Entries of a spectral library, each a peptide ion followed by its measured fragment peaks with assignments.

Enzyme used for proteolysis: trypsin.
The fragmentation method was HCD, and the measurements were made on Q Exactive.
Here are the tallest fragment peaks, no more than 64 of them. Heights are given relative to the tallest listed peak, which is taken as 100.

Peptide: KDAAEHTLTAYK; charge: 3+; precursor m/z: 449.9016
97.417 5
101.071 6
101.108 5 a1
102.055 13 immonium E
110.072 92 immonium H
119.049 6
120.081 7
129.102 100 y1-H2O
129.112 6
130.065 6
130.086 44 y1-NH3
132.081 8
136.076 92 immonium Y
143.118 4
147.113 47 y1
159.076 9 DA-CO internal
159.092 19
169.097 6
169.134 4
170.060 20
173.092 6 TA internal
175.119 13
181.097 6
187.071 12 DA internal
187.144 7
195.112 5
199.107 4
207.113 12
226.155 5
227.102 5 b2-NH3
239.114 9 HT internal
239.149 5
240.134 5
244.166 7
258.108 5 DAA internal
268.166 7
292.133 4
298.140 5 b3-NH3
305.128 5
307.169 4
310.178 17 y2
326.657 4 b6(2+)
364.024 4
368.669 4 b7-NH3(2+)
381.215 4 y3
400.717 5
402.207 4
408.224 8 y7-H2O(2+)
466.727 8
475.240 10 b9-H2O(2+)
482.260 11 y4
515.241 4 b5
524.210 6
543.783 4 y10-H2O(2+)
595.342 5 y5
596.336 4
613.330 21
696.379 8 y6
703.372 6
800.423 13
801.424 13
821.369 5
833.444 5 y7
892.419 5
ID confidence: 0.99

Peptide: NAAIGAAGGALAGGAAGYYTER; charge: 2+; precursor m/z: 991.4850
161.870 11
175.118 37 y1
186.088 69 b2
200.139 19
228.134 34
229.130 14 a3
257.124 88 b3
269.121 11
299.171 30 GGAL internal
311.173 16
314.146 15
339.166 76
359.238 18
385.183 29
452.245 16
498.259 15 b6
524.284 14
558.323 49
571.318 21
675.360 12
788.362 15 y6
987.444 22 y9
1044.472 78 y10
1115.504 74 y11
1228.603 45 y12
1299.666 18
1356.643 37 y14
1357.666 17
1413.675 100 y15
1484.709 54 y16
1569.765 22
1612.774 94 y18
ID confidence: 0.90

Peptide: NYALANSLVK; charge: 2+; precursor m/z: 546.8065
84.045 11
84.081 26 immonium K-NH3
85.040 4
86.097 100 immonium L/I
87.056 7 a1
88.040 12
101.071 7
102.055 7
110.072 14
112.087 5
115.087 4
116.071 3
120.081 19
129.102 30 y1-H2O
130.065 7
130.086 10 y1-NH3
136.076 43 immonium Y
143.118 4
146.060 6
147.113 13 y1
157.133 8
158.092 4
169.097 4
169.133 3
171.112 3
173.128 5 SL-CO internal
175.119 14
181.061 3
183.148 3
184.072 7
185.165 14 LV-CO internal
187.108 5
187.143 4
199.181 5
201.123 7 SL internal
207.112 3
213.160 3 LV internal
215.138 3
226.118 6
228.134 3
229.117 4
232.140 4
233.091 7
244.165 4
246.181 5 y2
250.118 28 a2
251.148 3
261.087 6 b2-NH3
278.112 9 b2
315.166 3 NSL internal
331.141 3 b3-H2O
337.152 4
349.150 7 b3
359.262 3 y3
368.189 3
407.171 3
460.693 5
490.264 3
560.334 4 y5
631.374 6 y6
706.387 3
713.116 3
744.462 8 y7
815.496 10 y8
ID confidence: 0.99

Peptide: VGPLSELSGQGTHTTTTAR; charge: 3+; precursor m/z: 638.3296
136.075 100
147.113 16
155.081 42 GP internal
157.096 13 b2
160.970 13
175.119 51 y1
183.149 87
201.123 18 LS internal
217.082 33 SE internal
228.187 14
268.165 22 GPL internal
278.076 19
312.155 16
337.186 16
345.168 16
494.070 17
549.289 18
565.782 23 y11(2+)
600.296 24 y12-H2O(2+)
609.296 37 y12(2+)
609.798 41 y12(2+) iso1
650.348 38 y6
665.845 20 y13(2+)
764.854 21
773.868 25 y15(2+)
774.881 22 b16-H2O(2+)
787.404 27 y7
817.353 19
830.418 21 y16(2+)
945.481 26 y9
1217.586 43 y12
ID confidence: 0.99